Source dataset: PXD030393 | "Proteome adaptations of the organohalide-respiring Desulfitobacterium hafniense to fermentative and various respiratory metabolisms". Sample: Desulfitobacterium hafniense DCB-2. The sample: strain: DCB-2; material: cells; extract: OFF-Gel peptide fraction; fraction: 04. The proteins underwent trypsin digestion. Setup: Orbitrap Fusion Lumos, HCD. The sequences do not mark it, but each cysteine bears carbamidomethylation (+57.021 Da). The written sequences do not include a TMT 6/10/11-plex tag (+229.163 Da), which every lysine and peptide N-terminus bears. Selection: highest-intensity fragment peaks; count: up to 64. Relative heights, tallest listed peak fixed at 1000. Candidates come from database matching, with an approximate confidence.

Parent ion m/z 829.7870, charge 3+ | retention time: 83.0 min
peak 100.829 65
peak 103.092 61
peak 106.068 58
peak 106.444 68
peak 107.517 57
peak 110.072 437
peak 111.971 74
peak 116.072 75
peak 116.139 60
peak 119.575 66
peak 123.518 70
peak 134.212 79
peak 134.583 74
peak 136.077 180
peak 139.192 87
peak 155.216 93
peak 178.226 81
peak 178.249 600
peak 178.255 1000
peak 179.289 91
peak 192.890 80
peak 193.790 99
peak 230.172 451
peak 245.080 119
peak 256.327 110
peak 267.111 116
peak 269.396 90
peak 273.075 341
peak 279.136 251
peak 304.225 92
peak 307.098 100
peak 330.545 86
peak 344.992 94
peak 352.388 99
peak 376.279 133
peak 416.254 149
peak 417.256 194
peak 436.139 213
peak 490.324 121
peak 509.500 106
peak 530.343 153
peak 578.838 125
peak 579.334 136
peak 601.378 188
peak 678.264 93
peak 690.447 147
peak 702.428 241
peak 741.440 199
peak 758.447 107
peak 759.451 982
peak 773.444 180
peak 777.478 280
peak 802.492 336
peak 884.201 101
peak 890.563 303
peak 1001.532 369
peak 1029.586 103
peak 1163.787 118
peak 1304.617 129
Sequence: FLVTSIHETTQPGDNQNK (probable)
Modified residues: only the fixed ones
Theoretical neutral mass: 2486.3171 Da
Error: +8.9 ppm
Intensity explained: 22%
Taxon: Desulfitobacterium hafniense
Observed mass: 2486.339 Da
Annotation: H immonium 110.072; intact tag 230.172; y1 376.279; b2 490.324; b8^2 578.838; b4 690.447; b5 777.478; b6 890.563; y7 1001.532